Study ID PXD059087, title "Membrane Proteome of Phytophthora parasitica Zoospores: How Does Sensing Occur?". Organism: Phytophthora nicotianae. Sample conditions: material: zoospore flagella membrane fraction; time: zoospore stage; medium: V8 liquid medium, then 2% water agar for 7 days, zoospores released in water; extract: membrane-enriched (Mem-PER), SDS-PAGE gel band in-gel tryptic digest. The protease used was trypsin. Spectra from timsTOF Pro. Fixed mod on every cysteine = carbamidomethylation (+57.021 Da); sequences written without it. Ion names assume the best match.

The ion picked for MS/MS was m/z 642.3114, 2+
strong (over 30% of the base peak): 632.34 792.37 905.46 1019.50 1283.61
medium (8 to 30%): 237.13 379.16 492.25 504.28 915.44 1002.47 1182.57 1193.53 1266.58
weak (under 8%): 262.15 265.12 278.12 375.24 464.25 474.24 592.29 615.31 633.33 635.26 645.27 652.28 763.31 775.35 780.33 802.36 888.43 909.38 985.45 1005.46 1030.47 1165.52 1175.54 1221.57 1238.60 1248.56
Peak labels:
262.15  y2 +SR
375.24  y3 +I
504.28  y4 +E
632.34  y5 +Q
792.37  y6 +C
905.46  y7 +L
1019.50  y8 +N
1182.57  y9 +Y
265.12  b2 +TY
379.16  b3 +N
492.25  b4 +L
652.28  b5 +C
780.33  b6 +Q
909.38  b7 +E
615.31  y5-NH3
775.35  y6-NH3
888.43  y7-NH3
1002.47  y8-NH3
474.24  b4-H2O
763.31  b6-NH3
237.13  a2
464.25  a4
1283.61  precursor
278.12  int. YN
Likeliest peptide: TYNLCQEISR
Assignment confidence: confident, 99%
Intensity explained: 83%
Measured neutral mass: 1282.608 Da
Order not shown by the fragments: S9-R10